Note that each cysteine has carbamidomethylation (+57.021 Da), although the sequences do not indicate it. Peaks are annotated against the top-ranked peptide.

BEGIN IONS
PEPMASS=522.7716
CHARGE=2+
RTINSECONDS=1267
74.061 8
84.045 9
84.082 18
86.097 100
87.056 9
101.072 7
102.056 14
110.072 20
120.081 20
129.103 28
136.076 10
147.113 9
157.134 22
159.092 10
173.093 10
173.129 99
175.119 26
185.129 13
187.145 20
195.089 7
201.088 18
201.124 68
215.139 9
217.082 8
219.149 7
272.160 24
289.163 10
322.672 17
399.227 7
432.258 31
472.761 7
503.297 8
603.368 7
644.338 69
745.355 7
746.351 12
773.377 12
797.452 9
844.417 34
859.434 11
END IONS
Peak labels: y1 = 175.119, y4 = 432.258, y6 = 644.338, y6++ = 322.672, y7 = 773.377, y8 = 844.417, b2 = 201.124, b3 = 272.160, a2 = 173.129, int. LA-CO = 157.134, int. AE-CO = 173.093, int. LA = 185.129, int. AE = 201.088, Imm-E-H2O = 84.045, Imm-L/I = 86.097, Imm-E = 102.056
Possible identities:
1) SLAEPDGSIR - 0.99
Modifications: none
Calculated mass: 1043.5247 Da
Precursor error: +3.7 ppm
Bonds covered: 5 of 9
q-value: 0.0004
Stretches of unproven order: S1-L2, P5-D6, G7-I9

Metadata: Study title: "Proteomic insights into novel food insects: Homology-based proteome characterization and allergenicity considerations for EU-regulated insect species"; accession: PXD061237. Proteolysis was carried out with trypsin. For these measurements the instrument was Q Exactive HF.